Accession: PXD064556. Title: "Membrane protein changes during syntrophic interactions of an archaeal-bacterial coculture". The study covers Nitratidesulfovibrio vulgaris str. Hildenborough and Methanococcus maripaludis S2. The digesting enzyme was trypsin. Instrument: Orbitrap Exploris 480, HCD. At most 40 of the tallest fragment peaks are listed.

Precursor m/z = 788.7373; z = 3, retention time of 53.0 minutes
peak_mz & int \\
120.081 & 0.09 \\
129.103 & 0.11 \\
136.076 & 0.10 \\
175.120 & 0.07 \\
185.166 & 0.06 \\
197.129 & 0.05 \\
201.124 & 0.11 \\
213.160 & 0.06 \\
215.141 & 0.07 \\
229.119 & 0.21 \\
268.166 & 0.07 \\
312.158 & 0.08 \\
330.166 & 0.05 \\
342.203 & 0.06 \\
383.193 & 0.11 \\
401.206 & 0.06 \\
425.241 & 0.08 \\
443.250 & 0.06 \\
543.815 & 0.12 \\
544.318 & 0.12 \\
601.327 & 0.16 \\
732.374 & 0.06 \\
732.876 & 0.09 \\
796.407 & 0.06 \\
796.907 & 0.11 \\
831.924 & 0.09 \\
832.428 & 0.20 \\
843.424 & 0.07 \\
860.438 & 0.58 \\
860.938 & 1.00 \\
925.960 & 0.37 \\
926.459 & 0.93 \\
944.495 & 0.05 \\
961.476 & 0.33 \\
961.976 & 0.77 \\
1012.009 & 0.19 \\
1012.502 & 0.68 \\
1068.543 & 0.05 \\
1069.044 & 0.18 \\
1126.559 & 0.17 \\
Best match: LDLTAMGAQFDDLISGWAQRR
Estimated probability: 99%
Chemical formula: C103H162N30O32S
Theoretical neutral mass: 2363.1692 Da
Precursor error: +8.8 ppm
Explained intensity: 33%
Bond coverage: 10 of 20
From protein: Diaminopimelate decarboxylase (lysA-2, Q728N7)
Species: Nitratidesulfovibrio vulgaris
Order not fixed by the main ion series: L1-D2, M6-G7, F10-D11, L13-R20
Assigned peaks:
175.12 y1
543.82 y9^2
601.33 y10^2
732.37 y12^2
796.41 y13^2
831.92 y14^2
925.96 y16^2
961.48 y17^2
1012.01 y18^2
1068.54 y19^2
229.12 b2
342.20 b3
443.25 b4
843.42 y7-NH3
425.24 b4-H2O
201.12 a2
312.16 internal DLT-H2O
330.17 internal DLT
401.21 internal DLTA
120.08 F immonium
544.32 y9^2 iso1
732.88 y12^2 iso1